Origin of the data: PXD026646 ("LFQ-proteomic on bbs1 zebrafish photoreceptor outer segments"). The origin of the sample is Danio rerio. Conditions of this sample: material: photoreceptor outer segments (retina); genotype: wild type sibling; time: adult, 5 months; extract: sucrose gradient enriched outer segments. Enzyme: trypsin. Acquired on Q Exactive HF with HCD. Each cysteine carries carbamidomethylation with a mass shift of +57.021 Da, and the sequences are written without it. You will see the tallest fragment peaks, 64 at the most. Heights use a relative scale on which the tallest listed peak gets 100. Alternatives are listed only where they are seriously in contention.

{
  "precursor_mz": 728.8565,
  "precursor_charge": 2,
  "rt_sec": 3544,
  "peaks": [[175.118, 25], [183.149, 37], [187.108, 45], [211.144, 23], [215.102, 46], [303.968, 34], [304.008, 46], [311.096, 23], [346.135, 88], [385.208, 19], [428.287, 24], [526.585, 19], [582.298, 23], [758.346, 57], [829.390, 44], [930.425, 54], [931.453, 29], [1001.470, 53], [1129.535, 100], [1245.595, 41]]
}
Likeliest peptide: DVIGAATAGEAYYR (almost certain, 99%)
Share of listed intensity explained: 53% | Protein: Uncharacterized protein cngb1a isoform X1 (cngb1a, A0A8M3AS70) | Position in protein: 961-974 | Protein's organism: Danio rerio | Neutral mass: 1455.698 Da
Ions assigned: y1 = 175.118, a2 = 187.108, b2 = 215.102, b4 = 385.208, y6 = 758.346, y7 = 829.390, y8 = 930.425, y9 = 1001.470, y11 = 1129.535